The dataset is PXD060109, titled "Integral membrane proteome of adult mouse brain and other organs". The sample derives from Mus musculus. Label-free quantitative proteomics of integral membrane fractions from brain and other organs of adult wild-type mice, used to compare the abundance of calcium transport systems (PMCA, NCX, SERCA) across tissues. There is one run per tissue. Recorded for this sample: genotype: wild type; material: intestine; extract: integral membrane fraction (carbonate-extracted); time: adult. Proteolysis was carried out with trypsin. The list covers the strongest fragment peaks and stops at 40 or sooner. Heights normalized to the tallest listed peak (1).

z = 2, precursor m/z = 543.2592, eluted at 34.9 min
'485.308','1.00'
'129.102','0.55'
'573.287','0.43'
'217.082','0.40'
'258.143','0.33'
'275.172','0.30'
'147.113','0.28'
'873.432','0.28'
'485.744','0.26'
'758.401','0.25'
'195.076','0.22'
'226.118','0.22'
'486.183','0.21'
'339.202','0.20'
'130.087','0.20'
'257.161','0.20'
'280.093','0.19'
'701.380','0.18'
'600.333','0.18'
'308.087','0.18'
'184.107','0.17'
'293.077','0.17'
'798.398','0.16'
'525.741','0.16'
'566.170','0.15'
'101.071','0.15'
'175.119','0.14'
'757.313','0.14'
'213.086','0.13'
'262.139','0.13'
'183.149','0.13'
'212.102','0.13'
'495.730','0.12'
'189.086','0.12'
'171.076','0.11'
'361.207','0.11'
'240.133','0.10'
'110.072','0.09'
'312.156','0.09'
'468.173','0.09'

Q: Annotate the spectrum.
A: y2 +KD at 262.139 | y3 +V at 361.207 | y5 +PD at 573.287 | y7 +PQ at 798.398 | b2 +TD at 217.082 | a2 at 189.086 | imm(Q) at 101.071

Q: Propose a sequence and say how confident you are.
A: TDAPQPDVKD
Probability correct: 0.99

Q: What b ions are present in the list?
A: b2.

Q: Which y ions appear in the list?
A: y2, y3, y5 and y7.

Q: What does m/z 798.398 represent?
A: At m/z 798.398 the ion is y7, which denotes the last 7 residues (PQPDVKD), charge 1+.